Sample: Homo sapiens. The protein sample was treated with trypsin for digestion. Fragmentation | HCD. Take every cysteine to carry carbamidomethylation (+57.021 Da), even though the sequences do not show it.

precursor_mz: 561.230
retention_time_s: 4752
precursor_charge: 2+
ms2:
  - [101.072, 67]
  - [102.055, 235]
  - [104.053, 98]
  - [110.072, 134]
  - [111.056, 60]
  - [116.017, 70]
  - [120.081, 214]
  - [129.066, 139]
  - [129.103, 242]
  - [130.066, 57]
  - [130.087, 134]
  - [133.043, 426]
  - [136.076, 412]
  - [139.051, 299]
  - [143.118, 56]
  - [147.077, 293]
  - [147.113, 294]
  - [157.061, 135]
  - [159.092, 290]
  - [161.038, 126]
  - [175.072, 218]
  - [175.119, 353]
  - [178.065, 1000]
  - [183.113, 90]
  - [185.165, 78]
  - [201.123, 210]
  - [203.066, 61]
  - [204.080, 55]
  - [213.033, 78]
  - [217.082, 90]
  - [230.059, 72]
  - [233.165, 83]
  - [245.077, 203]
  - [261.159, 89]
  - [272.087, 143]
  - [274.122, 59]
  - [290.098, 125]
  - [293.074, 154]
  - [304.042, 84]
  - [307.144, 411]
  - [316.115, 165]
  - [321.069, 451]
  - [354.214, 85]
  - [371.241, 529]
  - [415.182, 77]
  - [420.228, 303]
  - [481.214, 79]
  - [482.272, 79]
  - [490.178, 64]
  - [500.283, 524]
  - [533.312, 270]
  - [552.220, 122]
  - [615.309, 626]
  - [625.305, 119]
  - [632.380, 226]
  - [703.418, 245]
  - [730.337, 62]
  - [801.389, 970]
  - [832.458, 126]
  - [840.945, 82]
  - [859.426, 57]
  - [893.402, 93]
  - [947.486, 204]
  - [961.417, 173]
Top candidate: CCWDEPVR
Reliability: fairly confident, 85%
Monoisotopic mass: 1120.4430 Da; Matched intensity: 39%; Residues whose order the peaks leave open: P6-V7
Interpreted peaks: 102.055: imm. E, 133.043: a1, 159.092: imm. W, 175.119: y1, 293.074: a2, 321.069: b2, 354.214: y3-NH3, 371.241: y3, 481.214: y7²⁺, 482.272: y4-H2O, 500.283: y4, 552.220: precursor-H2O²⁺, 615.309: y5, 801.389: y6, 961.417: y7